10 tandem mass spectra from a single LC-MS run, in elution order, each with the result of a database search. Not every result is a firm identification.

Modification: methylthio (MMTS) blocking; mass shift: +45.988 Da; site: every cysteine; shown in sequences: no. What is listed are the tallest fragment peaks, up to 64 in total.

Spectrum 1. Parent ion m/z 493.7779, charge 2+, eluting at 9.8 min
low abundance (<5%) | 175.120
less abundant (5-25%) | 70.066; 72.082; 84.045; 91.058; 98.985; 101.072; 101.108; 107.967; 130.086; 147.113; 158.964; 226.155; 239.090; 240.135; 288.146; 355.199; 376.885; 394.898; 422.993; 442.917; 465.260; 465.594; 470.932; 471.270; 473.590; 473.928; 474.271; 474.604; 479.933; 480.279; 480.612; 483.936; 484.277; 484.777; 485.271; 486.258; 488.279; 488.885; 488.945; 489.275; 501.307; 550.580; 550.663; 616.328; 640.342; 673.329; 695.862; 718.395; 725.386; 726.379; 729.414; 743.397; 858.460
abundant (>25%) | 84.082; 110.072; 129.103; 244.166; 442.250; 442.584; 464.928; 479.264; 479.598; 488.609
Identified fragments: 70.07 (P immonium) | 84.05 (E-H2O immonium) | 84.08 (K-NH3 immonium) | 101.11 (a1+) | 129.10 (y1-H2O+) | 130.09 (y1-NH3+) | 147.11 (y1+) | 226.16 (y2-H2O+) | 240.14 (b2-H2O+) | 244.17 (y2+) | 355.20 (y3-H2O+) | 484.28 (y4-NH3+) | 484.78 (p-H2O++) | 485.27 (p-NH3++) | 486.26 (b4+) | 501.31 (y4+) | 616.33 (y5+) | 725.39 (b6-H2O+) | 726.38 (b6-NH3+) | 729.41 (y6+) | 743.40 (b6+) | 858.46 (y7+)
Sequence: KQ[Deamidated]IDKEPK (99%)
Mods: deamidation on Q2; Elemental formula: C43H75N11O15; Bond coverage: 6 of 7; Neutral mass: 985.541 Da

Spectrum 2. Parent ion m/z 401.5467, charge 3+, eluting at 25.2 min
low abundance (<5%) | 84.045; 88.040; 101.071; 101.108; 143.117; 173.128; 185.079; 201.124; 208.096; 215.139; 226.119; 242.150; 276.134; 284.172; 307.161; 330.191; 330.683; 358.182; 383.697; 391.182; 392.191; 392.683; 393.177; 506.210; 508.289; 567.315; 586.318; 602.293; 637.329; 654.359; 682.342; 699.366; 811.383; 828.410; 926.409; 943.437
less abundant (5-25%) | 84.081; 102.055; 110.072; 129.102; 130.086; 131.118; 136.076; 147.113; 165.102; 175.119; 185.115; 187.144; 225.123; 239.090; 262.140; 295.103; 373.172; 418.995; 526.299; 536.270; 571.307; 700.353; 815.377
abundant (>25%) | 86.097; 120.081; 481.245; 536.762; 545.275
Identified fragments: 84.05 (E-H2O immonium) | 84.08 (K-NH3 immonium) | 86.10 (L/I immonium) | 101.11 (a1+) | 102.06 (E immonium) | 110.07 (H immonium) | 129.10 (y1-H2O+) | 130.09 (y1-NH3+) | 147.11 (y1+) | 284.17 (y2+) | 373.17 (b3-H2O+) | 391.18 (b3+) | 508.29 (y4-H2O+) | 526.30 (y4+) | 637.33 (y5-H2O+)
Sequence: KCLREEIHK via the M+1 peak (50%); else SIQEIQELDK (20%)
Neutral mass: 1201.618 Da (M+1 peak)

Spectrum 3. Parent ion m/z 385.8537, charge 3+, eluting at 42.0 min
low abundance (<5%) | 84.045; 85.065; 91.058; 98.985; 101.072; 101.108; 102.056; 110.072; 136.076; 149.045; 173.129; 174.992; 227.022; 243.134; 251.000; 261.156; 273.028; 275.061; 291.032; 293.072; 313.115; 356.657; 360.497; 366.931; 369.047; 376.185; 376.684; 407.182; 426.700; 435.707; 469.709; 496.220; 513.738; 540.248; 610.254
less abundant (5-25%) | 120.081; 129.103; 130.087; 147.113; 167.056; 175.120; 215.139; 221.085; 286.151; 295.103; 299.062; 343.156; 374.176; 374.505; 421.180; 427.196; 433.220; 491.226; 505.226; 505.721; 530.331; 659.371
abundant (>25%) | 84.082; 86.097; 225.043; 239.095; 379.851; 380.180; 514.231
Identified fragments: 84.05 (E-H2O immonium) | 84.08 (K-NH3 immonium) | 86.10 (L/I immonium) | 101.07 (Q immonium) | 101.11 (K immonium) | 102.06 (E immonium) | 120.08 (F immonium) | 129.10 (y1-H2O+) | 130.09 (y1-NH3+) | 147.11 (y1+) | 286.15 (b2+) | 379.85 (p-H2O+++) | 380.18 (p-NH3+++) | 421.18 (b6++) | 426.70 (y7-H2O++) | 427.20 (y7-NH3++) | 433.22 (b3+) | 435.71 (y7++) | 469.71 (b7++) | 491.23 (y8-H2O++) | 496.22 (b8-H2O++) | 505.23 (b8++) | 610.25 (y5+)
Sequence: REFIQEPAK with a calcium ion in place of two protons (+37.947 Da); the site is not settled (90%)
Neutral mass: 1154.539 Da

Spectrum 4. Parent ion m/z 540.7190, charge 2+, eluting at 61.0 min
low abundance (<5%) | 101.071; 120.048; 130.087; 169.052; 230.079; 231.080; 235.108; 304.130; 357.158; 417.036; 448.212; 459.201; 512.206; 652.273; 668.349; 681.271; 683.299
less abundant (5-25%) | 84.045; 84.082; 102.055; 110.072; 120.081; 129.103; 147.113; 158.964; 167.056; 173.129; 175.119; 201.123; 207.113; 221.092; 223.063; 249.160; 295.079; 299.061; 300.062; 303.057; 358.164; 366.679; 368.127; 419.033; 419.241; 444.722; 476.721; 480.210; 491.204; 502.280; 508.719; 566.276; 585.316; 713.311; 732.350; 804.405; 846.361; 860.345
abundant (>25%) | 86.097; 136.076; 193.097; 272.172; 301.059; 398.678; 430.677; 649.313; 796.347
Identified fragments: 120.08 (F immonium) | 136.08 (Y immonium) | 175.12 (y1+) | 193.10 (a2+) | 221.09 (b2+) | 272.17 (y2+) | 295.08 (int MM[Dioxidation]) | 304.13 (b3-CH4SO+) | 357.16 (y5++) | 368.13 (b3+) | 398.68 (y6-CH4SO++) | 419.24 (y3+) | 430.68 (y6++) | 480.21 (y7-CH4SO++) | 508.72 (p-CH4SO++) | 512.21 (y7++) | 713.31 (y5+) | 796.35 (y6-CH4SO+) | 860.35 (y6+)
Sequence: GYM[Oxidation]MM[Dioxidation]FPR (45%); else GYM[Oxidation]M[Dioxidation]MFPR (45%)
Neutral mass: 1079.423 Da

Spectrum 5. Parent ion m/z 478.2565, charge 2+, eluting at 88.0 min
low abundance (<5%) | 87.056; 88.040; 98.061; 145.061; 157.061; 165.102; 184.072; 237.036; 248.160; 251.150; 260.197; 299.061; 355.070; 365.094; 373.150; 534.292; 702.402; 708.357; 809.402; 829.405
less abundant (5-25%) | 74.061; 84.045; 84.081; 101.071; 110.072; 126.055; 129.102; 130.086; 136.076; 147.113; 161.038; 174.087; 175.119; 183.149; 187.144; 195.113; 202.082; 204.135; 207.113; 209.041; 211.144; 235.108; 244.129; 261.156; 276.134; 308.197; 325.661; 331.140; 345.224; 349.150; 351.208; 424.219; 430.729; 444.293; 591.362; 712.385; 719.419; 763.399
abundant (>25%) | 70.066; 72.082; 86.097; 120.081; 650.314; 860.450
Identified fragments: 72.08 (V immonium) | 74.06 (T immonium) | 84.08 (K-NH3 immonium) | 86.10 (L/I immonium) | 129.10 (y1-H2O+) | 130.09 (y1-NH3+) | 145.06 (b2+) | 147.11 (y1+) | 244.13 (b3+) | 248.16 (y2+) | 708.36 (b7+) | 712.39 (y6+) | 809.40 (b8+)
Sequence: SGVLDTLTK + a sodium ion in place of a proton (+21.982 Da) (site open) (30%)
Neutral mass: 954.498 Da

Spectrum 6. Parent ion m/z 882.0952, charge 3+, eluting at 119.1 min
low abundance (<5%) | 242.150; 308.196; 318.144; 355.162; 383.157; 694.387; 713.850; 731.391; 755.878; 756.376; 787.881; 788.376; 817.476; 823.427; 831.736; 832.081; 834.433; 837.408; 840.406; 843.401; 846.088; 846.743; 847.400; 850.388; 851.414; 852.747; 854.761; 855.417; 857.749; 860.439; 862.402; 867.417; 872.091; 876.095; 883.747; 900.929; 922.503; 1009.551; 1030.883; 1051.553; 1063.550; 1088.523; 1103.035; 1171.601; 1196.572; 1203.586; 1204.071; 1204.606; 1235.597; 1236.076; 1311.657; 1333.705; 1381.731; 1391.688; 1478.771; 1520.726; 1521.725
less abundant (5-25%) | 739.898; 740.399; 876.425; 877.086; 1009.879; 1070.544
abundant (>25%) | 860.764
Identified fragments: 318.14 (b3-H2O+) | 694.39 (y6+) | 755.88 (y14-CH4SO++) | 756.38 (y14-CH4SO++ iso1) | 787.88 (y14++) | 788.38 (y14++ iso1) | 823.43 (y7+) | 843.40 (y15-H2O++) | 860.76 (p-CH4SO+++) | 876.10 (p-H2O+++) | 876.43 (p-NH3+++) | 900.93 (y16++) | 922.50 (y8+) | 1070.54 (b10+) | 1103.04 (y20-NH3++) | 1235.60 (b23++)
Sequence: STFSPAPRPEM[Oxidation]PGTVEVESTFLAR, carrying a sodium ion in place of a proton (+21.982 Da) at an undetermined site (30%); else STFSPAPRPEMP[Oxidation]GTVEVESTFLAR, carrying a sodium ion in place of a proton (+21.982 Da) at an undetermined site (5%)
Neutral mass: 2643.264 Da

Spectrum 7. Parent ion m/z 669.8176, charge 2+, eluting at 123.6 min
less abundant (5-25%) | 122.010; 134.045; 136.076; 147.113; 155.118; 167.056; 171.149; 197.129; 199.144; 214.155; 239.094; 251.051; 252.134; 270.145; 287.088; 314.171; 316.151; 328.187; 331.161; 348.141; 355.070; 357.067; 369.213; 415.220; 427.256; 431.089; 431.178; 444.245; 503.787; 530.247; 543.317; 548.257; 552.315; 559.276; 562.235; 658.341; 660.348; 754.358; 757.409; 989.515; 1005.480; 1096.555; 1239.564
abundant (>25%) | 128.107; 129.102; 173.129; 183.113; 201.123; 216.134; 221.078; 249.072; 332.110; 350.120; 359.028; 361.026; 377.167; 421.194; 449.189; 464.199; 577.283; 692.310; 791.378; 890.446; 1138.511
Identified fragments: 134.05 (y1+) | 171.15 (int VV-CO) | 173.13 (a2+) | 183.11 (b2-H2O+) | 199.14 (int VV) | 201.12 (b2+) | 216.13 (int SK) | 249.07 (y2+) | 251.05 (int TC) | 314.17 (int VVD) | 316.15 (int DIS) | 328.19 (int VDI) | 331.16 (int SKD) | 332.11 (b3-H2O+) | 348.14 (int CVV) | 350.12 (b3+) | 377.17 (y3+) | 415.22 (int VDIS) | 421.19 (a4+) | 427.26 (int VVDI) | 431.18 (b4-H2O+) | 444.25 (int DISK) | 449.19 (b4+) | 464.20 (y4+) | 530.25 (b5-H2O+) | 548.26 (b5+) | 559.28 (y5-H2O+) | 577.28 (y5+) | 692.31 (y6+) | 791.38 (y7+) | 890.45 (y8+) | 989.52 (y9+) | 1138.51 (y10+) | 1239.56 (y11+)
Sequence: VTCVVVDISKDD (99%)
Mods: only the fixed ones; Elemental formula: C55H95N13O21S2; Bond coverage: 11 of 11; Neutral mass: 1337.621 Da

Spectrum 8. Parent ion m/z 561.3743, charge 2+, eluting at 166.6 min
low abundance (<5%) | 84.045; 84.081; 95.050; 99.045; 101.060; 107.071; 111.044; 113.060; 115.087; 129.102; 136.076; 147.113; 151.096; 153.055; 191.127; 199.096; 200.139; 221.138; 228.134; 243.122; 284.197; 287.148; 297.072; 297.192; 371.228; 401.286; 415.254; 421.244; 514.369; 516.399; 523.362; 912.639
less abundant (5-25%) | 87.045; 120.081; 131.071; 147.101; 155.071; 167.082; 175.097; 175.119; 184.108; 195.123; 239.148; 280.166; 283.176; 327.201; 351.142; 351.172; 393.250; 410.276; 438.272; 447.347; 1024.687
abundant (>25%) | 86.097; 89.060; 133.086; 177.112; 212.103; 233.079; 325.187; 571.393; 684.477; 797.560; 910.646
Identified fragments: 86.10 (L/I immonium) | 175.12 (y1+) | 184.11 (a2+) | 200.14 (int NL-CO) | 212.10 (b2+) | 228.13 (int NL) | 284.20 (int LLG) | 297.19 (a3+) | 325.19 (b3+) | 401.29 (y3+) | 410.28 (a4+) | 421.24 (b4-NH3+) | 438.27 (b4+) | 514.37 (y4+) | 571.39 (y5+) | 684.48 (y6+) | 797.56 (y7+) | 910.65 (y8+) | 1024.69 (y9+)
Sequence: PNLLLGLIIR (99%)
Mods: none; Elemental formula: C53H96N14O12; Bond coverage: 8 of 9; Neutral mass: 1120.734 Da

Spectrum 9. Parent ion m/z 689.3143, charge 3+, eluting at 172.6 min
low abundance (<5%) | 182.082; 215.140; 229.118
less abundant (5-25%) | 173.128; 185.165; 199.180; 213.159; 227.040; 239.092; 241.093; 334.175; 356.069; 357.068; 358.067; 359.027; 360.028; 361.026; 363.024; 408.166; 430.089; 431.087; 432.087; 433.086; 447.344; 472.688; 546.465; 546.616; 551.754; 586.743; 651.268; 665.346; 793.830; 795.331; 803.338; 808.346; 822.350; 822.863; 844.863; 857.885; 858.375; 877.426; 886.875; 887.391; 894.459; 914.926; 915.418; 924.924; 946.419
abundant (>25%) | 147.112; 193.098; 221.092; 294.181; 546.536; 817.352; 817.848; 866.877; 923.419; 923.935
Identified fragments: 147.11 (y1+) | 185.17 (int LV-CO) | 193.10 (a2+) | 213.16 (int LV) | 215.14 (int TL) | 221.09 (b2+) | 229.12 (int LD) | 294.18 (y2+) | 334.18 (b3+) | 665.35 (y5+) | 808.35 (y13-H2O++) | 817.35 (y13++) | 817.85 (y13++ iso1) | 857.89 (y14-H2O++) | 858.38 (y14-NH3++) | 866.88 (y14++) | 877.43 (y7-NH3+) | 894.46 (y7+) | 914.93 (y15-NH3++) | 923.42 (y15++)
Sequence: GYLVTQDELDQTLEEFK, carrying a calcium ion in place of two protons (+37.947 Da) at an undetermined site (40%)
Neutral mass: 2064.921 Da

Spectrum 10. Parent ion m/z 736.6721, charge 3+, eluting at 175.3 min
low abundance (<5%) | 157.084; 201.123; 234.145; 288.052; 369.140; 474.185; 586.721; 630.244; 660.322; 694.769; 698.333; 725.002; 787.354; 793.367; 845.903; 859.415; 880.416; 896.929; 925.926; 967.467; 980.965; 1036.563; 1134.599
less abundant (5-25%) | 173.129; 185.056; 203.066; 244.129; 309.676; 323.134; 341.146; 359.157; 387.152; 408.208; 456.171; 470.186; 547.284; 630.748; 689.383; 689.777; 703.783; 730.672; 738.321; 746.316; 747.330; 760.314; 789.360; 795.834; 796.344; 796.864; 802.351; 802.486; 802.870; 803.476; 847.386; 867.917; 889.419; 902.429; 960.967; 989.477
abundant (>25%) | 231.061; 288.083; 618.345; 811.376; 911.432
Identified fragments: 173.13 (int SI-CO) | 201.12 (int SI) | 203.07 (a2+) | 231.06 (b2+) | 234.15 (y2+) | 244.13 (int GVS) | 288.08 (b3+) | 309.68 (y6++) | 359.16 (a4+) | 369.14 (b4-H2O+) | 387.15 (b4+) | 408.21 (y4+) | 456.17 (b5-H2O+) | 474.19 (b5+) | 618.35 (y6+) | 689.38 (y7+) | 698.33 (y20+++) | 730.67 (p-H2O+++) | 811.38 (y15++) | 867.92 (y16++) | 902.43 (y17-H2O++) | 911.43 (y17++) | 960.97 (y18++) | 980.97 (y19-NH3++) | 989.48 (y19++) | 1036.56 (y10+)
Sequence: DDGVSIPGEYTSFLAPISSSK + a calcium ion in place of two protons (+37.947 Da) (site open) (90%)
Neutral mass: 2206.994 Da

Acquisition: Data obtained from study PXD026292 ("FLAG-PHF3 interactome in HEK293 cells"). Species sampled: Homo sapiens. Recorded for this sample: strain: HEK293T; material: cells (anti-FLAG immunoprecipitate); time: 48 h after transfection. Protease used: trypsin. Instrument and fragmentation method: Q Exactive, HCD.